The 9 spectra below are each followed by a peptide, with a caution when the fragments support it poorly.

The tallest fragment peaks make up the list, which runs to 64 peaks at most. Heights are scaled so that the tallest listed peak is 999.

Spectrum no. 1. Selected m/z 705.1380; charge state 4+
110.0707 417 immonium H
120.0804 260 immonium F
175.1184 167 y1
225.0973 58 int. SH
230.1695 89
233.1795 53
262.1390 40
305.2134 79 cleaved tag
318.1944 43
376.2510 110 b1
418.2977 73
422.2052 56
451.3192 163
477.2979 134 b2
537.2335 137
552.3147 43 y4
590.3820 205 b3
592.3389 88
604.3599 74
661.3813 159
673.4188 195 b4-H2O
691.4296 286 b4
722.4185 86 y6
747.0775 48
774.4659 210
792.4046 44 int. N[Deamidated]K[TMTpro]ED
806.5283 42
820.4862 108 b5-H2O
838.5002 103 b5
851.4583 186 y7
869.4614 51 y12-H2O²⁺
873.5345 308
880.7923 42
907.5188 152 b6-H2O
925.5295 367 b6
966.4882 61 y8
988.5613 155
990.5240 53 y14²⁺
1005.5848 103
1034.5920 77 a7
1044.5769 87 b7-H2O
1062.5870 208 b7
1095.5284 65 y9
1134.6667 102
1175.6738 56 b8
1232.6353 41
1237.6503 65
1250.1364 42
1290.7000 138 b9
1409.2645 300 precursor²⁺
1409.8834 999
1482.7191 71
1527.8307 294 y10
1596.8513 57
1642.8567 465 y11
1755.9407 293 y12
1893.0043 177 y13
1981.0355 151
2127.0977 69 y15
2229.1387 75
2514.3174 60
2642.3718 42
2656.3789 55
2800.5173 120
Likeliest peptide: [TMTpro]-ATLTFSHLN[Deamidated]K[TMTpro]EDEGLYTIR
Estimated probability: 0.99
Molecular formula: C114[13C]14H203N27[15N]4O39 | Order not shown by the fragments: G14-L15, Y16-I18

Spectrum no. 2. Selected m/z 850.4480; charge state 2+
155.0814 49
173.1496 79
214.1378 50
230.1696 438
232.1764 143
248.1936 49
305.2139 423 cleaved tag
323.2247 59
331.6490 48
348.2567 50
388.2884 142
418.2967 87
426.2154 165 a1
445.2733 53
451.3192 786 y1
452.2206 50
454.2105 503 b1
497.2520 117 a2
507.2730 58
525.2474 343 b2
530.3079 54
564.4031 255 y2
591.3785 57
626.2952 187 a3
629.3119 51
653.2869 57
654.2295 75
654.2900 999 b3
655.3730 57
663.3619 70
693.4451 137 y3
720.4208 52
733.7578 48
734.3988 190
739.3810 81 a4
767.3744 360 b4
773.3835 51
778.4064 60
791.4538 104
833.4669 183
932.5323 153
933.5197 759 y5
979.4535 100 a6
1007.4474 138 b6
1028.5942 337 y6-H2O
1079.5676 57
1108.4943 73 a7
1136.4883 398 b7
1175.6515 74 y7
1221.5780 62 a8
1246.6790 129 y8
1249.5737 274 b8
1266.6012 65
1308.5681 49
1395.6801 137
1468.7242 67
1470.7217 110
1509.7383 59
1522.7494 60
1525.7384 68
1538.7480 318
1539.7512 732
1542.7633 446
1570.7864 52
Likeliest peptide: [+304.2071]-C[+45.9877]AELE[-18.0106]EELK[+304.2071]
Estimated probability: 0.20
Could also be: [+304.2071]-C[+45.9877]AELEE[-18.0106]ELK[+304.2071] [0.20]
Positional isomers that this scan does not fully resolve.

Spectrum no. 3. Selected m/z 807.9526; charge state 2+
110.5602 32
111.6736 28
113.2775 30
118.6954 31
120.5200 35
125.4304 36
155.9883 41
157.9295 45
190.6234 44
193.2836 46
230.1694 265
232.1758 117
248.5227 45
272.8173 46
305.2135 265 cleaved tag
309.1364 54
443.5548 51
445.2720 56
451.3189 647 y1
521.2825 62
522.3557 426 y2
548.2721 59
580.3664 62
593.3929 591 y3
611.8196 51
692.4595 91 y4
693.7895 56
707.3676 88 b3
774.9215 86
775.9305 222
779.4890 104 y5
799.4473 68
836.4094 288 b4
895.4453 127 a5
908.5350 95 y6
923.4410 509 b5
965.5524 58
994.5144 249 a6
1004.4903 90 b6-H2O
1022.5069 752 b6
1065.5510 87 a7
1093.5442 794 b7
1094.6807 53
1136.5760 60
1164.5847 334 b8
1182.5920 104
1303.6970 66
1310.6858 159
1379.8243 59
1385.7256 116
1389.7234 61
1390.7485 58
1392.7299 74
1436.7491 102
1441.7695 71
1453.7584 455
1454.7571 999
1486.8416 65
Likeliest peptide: [TMTpro]-Q[Ammonia-loss]QYESVAAK[TMTpro]
Estimated probability: 0.35
Could also be: [TMTpro]-QQ[Ammonia-loss]YESVAAK[TMTpro] [0.35]
Positional isomers that this scan does not fully resolve.

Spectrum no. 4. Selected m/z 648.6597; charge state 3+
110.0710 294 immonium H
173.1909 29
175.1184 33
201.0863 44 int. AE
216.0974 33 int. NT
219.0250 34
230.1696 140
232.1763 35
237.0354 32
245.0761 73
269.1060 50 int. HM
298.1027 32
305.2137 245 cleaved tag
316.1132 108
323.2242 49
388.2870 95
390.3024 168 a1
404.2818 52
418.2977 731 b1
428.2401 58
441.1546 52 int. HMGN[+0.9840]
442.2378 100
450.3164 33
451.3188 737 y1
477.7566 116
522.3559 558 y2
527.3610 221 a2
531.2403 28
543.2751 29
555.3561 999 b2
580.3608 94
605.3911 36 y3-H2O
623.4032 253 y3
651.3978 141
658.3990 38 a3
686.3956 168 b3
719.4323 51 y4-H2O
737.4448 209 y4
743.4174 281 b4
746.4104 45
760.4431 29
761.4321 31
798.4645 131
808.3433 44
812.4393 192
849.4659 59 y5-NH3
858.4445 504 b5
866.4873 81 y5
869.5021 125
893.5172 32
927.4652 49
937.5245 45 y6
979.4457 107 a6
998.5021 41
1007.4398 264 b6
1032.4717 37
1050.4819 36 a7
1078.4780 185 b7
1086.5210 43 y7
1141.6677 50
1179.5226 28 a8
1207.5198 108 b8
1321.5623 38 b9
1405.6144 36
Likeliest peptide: [+304.2071]-IHMGN[+0.9840]C[+45.9877]AENTAK[+304.2071]
Estimated probability: 0.90

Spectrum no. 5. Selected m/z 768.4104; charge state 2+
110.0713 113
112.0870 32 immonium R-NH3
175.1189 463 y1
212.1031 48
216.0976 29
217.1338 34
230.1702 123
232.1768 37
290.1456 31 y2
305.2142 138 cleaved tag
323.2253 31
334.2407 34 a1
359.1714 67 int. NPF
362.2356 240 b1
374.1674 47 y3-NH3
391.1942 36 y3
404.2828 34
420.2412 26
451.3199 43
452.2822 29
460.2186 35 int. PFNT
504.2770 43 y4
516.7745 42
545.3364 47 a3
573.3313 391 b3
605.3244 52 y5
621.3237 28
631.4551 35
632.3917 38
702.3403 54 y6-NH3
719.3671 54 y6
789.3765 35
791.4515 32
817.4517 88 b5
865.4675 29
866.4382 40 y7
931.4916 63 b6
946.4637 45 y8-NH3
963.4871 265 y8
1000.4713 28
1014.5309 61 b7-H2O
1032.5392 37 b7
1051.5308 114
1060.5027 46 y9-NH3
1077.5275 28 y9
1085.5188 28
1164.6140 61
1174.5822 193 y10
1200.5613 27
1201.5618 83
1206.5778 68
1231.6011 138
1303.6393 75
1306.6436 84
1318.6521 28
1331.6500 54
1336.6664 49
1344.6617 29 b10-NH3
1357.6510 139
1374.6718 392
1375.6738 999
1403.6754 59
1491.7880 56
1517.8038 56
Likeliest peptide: [TMTpro]-GPNPFNTLTDR
Estimated probability: 0.99
Molecular formula: C61[13C]7H107N17[15N]2O21 | Order not shown by the fragments: none

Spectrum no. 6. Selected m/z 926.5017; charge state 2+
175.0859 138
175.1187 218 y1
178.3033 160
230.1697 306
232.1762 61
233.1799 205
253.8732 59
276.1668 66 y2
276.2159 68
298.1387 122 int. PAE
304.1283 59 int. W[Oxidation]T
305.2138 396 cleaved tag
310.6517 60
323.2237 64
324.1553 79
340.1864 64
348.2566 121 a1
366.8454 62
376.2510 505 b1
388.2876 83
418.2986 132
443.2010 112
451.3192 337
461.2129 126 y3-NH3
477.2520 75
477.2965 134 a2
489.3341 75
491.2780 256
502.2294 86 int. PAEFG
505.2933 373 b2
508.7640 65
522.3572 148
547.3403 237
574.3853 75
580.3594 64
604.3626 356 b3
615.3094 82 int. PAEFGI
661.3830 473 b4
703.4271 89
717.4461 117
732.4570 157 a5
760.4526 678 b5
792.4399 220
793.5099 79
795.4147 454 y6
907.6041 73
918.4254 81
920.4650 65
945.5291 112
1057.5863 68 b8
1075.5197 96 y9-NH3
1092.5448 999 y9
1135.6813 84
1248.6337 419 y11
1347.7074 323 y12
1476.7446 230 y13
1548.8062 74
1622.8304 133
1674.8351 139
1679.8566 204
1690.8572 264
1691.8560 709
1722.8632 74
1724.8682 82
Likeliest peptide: [TMTpro]-AEVGVPAEFGIW[Oxidation]TR
Estimated probability: 0.75

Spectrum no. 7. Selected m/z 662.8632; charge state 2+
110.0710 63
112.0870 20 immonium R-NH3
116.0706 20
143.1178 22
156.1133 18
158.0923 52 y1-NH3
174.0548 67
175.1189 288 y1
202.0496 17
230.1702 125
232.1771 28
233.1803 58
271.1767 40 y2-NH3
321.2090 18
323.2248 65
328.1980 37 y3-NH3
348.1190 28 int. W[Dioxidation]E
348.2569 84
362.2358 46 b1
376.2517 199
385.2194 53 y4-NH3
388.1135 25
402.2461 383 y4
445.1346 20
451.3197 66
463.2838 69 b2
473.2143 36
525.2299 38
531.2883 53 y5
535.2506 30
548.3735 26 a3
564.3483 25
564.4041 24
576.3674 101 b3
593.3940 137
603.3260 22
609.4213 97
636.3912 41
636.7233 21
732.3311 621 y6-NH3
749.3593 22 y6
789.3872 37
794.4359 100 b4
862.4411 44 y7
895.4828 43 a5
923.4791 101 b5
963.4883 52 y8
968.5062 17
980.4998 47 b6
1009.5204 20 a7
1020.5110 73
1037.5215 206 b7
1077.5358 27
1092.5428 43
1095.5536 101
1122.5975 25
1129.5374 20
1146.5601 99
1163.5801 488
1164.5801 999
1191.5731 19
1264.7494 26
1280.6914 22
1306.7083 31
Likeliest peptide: [TMTpro]-GTLW[Dioxidation]EGGIR
Estimated probability: 0.90
Molecular formula: C52[13C]7H94N14[15N]2O18 | Order not shown by the fragments: none

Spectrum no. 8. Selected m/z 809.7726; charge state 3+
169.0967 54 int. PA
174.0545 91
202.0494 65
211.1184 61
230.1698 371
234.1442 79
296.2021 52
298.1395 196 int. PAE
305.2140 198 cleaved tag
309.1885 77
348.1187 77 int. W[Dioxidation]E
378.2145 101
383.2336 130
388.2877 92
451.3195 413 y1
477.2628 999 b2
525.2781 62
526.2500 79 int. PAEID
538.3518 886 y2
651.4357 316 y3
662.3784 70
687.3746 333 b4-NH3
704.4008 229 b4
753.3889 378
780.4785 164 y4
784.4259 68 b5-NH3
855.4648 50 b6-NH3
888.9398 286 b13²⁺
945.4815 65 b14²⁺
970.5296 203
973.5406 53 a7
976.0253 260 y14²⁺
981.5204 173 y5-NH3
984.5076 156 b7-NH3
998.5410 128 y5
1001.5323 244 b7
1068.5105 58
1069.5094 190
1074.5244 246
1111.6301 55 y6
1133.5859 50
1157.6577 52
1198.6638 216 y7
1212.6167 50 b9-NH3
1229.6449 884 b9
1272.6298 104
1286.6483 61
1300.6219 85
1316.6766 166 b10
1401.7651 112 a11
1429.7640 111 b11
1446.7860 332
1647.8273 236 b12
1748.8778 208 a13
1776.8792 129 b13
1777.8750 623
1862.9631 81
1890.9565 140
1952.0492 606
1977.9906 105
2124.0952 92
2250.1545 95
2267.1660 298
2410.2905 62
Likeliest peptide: [TMTpro]-GDARPAEIDSLW[Dioxidation]EISK[TMTpro]
Estimated probability: 0.90
Molecular formula: C94[13C]14H173N23[15N]4O35 | Order not shown by the fragments: G1-D2, A3-R4, P5-E7, I8-D9

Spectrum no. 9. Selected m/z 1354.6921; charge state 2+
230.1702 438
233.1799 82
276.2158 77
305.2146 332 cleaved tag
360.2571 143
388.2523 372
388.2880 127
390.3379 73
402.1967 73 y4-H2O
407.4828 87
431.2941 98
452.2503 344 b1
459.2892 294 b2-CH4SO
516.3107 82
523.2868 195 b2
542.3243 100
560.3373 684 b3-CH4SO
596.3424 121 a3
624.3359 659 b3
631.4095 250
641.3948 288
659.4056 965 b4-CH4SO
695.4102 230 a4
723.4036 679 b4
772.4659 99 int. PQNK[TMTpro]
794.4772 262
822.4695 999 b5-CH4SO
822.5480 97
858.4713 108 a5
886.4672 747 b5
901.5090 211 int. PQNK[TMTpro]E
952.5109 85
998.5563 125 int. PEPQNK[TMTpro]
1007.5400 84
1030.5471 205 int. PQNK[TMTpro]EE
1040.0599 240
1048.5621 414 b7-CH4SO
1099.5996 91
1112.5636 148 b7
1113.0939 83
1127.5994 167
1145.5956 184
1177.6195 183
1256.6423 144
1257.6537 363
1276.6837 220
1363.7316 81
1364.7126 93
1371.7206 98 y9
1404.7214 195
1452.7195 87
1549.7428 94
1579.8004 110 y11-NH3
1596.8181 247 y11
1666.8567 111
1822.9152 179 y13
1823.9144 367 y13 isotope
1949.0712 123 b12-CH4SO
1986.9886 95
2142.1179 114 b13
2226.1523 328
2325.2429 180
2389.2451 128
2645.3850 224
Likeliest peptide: [TMTpro]-M[Oxidation]ATVYPEPQNK[TMTpro]EEFVSSQ
Estimated probability: 0.99
Molecular formula: C107[13C]14H188N24[15N]4O39S | Order not shown by the fragments: P6-E7, P8-Q9, N10-E13, F14-Q18

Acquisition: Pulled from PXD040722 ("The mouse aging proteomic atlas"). The material is from Mus musculus. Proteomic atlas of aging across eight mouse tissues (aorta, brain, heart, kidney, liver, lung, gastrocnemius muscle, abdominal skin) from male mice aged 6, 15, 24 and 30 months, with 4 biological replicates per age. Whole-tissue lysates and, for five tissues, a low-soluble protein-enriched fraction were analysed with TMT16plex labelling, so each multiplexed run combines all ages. Digestion of the proteins employed trypsin. Tandem mass spectra were obtained on Orbitrap Fusion Lumos.